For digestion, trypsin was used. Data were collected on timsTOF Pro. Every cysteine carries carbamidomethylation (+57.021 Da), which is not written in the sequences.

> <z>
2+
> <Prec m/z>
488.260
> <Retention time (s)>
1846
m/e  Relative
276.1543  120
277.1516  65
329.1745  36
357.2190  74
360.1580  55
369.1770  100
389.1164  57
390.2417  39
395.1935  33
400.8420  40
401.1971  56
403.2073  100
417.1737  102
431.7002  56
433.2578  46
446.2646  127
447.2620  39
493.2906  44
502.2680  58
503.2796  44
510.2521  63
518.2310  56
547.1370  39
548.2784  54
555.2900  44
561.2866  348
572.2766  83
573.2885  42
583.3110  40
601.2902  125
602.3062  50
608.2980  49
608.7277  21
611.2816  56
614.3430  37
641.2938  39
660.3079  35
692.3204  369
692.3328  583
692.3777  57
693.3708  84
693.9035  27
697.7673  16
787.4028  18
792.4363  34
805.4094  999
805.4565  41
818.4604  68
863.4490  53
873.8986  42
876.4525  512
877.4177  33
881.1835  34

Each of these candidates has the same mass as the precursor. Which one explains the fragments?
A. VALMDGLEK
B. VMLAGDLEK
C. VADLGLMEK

Answer: A (VALMDGLEK).

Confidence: firm, 99%
Fragment annotation:
y7 805.4094
y6 692.3328
y8 876.4525
y5 561.2866
y4 446.2646
y2 276.1543
y7²⁺ 403.2073
int LMD 360.1580
y7-H2O 787.4028